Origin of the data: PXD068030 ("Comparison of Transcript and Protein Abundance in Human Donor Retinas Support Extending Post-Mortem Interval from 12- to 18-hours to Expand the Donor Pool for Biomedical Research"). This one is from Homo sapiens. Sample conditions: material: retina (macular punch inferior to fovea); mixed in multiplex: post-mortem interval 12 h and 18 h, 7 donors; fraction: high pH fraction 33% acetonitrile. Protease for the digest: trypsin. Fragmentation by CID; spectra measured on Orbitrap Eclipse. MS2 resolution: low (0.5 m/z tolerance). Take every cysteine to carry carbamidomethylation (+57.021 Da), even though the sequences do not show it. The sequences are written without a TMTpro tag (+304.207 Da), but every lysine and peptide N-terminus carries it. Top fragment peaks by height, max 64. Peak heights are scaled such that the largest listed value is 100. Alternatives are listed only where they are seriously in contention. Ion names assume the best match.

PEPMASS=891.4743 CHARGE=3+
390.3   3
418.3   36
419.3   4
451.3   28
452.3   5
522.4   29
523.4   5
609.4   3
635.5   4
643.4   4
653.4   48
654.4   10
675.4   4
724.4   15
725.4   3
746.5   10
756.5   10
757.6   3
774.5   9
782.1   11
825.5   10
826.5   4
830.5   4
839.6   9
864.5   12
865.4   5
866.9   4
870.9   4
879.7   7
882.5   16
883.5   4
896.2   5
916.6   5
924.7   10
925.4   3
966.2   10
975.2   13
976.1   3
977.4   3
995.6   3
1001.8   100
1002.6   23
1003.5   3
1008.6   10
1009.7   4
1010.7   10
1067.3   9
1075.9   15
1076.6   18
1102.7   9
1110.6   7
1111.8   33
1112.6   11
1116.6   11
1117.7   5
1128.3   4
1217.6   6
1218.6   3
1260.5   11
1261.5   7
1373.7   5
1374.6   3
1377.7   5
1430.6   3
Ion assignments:
| m/z | ion |
|---|---|
| 451.3 | y1 |
| 522.4 | y2 |
| 653.4 | y3 |
| 724.4 | y4 |
| 825.5 | y5 |
| 882.5 | y6 |
| 995.6 | y7 |
| 1110.6 | y8 |
| 1128.3 | y20++ |
| 418.3 | b1 |
| 643.4 | b4 |
| 756.5 | b5 |
| 916.6 | b6 |
| 1116.6 | b8 |
| 1217.6 | b9 |
| 1377.7 | b10 |
| 746.5 | b12++ |
| 782.1 | b13++ |
| 839.6 | b14++ |
| 896.2 | b15++ |
| 924.7 | b16++ |
| 975.2 | b17++ |
| 1010.7 | b18++ |
| 1075.9 | b19++ |
| 1111.8 | b20++ |
| 635.5 | y3-H2O |
| 864.5 | y6-H2O |
| 830.5 | b14-H2O++ |
| 966.2 | b17-H2O++ |
| 1001.8 | b18-H2O++ |
| 1067.3 | b19-H2O++ |
| 1102.7 | b20-H2O++ |
| 390.3 | a1 |
| 419.3 | b1 M+1 |
| 452.3 | y1 M+1 |
| 523.4 | y2 M+1 |
| 654.4 | y3 M+1 |
| 725.4 | y4 M+1 |
| 757.6 | b5 M+1 |
| 826.5 | y5 M+1 |
| 883.5 | y6 M+1 |
| 1117.7 | b8 M+1 |
| 1218.6 | b9 M+1 |
Suggested sequence: LPGAICSLTCGGADIGTAMAK [99%]
PTMs: only the fixed ones | Monoisotopic mass: 2671.3993 Da | Share of listed intensity explained: 80% | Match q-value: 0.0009 | From protein: Alpha-aminoadipic semialdehyde dehydrogenase (ALDH7A1, P49419) | Protein positions: 243-263 | Species: Homo sapiens | Measured neutral mass: 2671.401 Da | Stretches of unproven order: P2-A4, S7-L8